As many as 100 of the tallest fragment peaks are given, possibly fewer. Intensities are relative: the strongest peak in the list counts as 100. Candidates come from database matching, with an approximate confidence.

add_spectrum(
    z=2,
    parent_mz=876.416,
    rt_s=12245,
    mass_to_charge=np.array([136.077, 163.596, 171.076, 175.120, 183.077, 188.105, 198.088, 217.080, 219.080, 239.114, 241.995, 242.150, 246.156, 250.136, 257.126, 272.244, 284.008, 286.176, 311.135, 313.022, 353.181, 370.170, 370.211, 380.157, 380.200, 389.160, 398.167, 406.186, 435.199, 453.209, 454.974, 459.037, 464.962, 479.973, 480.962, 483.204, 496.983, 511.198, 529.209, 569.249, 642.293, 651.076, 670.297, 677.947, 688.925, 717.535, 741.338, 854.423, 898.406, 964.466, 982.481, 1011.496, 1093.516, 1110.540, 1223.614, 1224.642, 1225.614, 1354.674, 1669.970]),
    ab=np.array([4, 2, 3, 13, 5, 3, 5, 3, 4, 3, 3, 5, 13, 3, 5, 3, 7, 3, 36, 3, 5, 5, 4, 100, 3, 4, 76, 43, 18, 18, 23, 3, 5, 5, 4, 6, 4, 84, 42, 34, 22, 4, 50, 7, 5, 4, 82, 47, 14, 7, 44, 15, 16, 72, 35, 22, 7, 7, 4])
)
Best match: [Gln->pyro-Glu]-QAQSMIQQLATYC[Carbamidomethyl]AR, probability 99%
Mods: cyclisation to pyroglutamate on the N-terminus and carbamidomethylation on C13 | Formula: C73H118N22O24S2 | Protein: Probable ATP-dependent RNA helicase DDX56 (DDX56, Q9NY93) | Species: Homo sapiens | Order not fixed by the main ion series: Q1-A2
Interpreted peaks:
136.077 → Y immonium
175.120 → y1
183.077 → b2
219.080 → internal SM
242.150 → internal IQ
246.156 → y2
257.126 → internal QQ
286.176 → internal LAT
311.135 → b3
370.170 → a4
370.211 → internal IQQ
380.157 → b4-18
389.160 → y3-17
398.167 → b4
406.186 → y3
511.198 → b5-18
529.209 → b5
569.249 → y4
642.293 → b6
670.297 → y5
741.338 → y6
854.423 → y7
898.406 → b8
964.466 → y8-18
982.481 → y8
1011.496 → b9
1093.516 → y9-17
1110.540 → y9
1223.614 → y10
1354.674 → y11

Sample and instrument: The biological source of the sample is Homo sapiens. Sample details: strain: HEK293T; material: cells; method: Q Exactive, data-dependent MS/MS. The proteins had been digested by trypsin. Fragmentation | HCD.